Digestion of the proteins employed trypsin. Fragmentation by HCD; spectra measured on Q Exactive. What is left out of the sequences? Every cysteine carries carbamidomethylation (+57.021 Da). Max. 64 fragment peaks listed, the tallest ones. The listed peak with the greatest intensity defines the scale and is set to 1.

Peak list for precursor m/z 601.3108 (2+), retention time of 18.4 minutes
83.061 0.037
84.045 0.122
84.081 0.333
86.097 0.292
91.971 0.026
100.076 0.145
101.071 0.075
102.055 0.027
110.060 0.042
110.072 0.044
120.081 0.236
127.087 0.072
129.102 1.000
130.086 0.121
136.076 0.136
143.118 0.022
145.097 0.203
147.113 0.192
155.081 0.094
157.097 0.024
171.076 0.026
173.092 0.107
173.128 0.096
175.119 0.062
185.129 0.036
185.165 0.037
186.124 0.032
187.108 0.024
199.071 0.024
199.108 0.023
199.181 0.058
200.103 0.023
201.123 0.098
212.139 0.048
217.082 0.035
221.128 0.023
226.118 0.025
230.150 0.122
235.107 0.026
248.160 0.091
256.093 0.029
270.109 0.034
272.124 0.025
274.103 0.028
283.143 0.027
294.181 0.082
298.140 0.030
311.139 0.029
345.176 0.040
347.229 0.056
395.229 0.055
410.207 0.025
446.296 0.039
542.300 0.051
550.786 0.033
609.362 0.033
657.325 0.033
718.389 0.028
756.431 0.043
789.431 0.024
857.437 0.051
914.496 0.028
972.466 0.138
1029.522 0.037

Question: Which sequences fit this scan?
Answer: ATDGTFYVVTK (prob. 99%)

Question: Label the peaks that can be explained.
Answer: 84.081 = imm(K-NH3); 120.081 = imm(F); 129.102 = y1-H2O; 130.086 = y1-NH3; 136.076 = imm(Y); 145.097 = a2; 147.113 = y1; 155.081 = b2-H2O; 173.092 = b2; 230.150 = y2-H2O; 248.160 = y2; 256.093 = internal TDG-H2O; 270.109 = b3-H2O; 274.103 = internal TDG; 347.229 = y3; 410.207 = internal FYV; 446.296 = y4; 609.362 = y5; 756.431 = y6; 914.496 = y8; 1029.522 = y9

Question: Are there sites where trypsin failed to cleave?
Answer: None present.

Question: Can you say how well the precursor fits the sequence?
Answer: Calculated m/z 601.3086 implies an error of +3.7 ppm.

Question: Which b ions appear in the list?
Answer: b2.

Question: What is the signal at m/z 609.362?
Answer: Ion: y5. m/z: 609.362. Corresponds to the last 5 residues (YVVTK), charge 1+.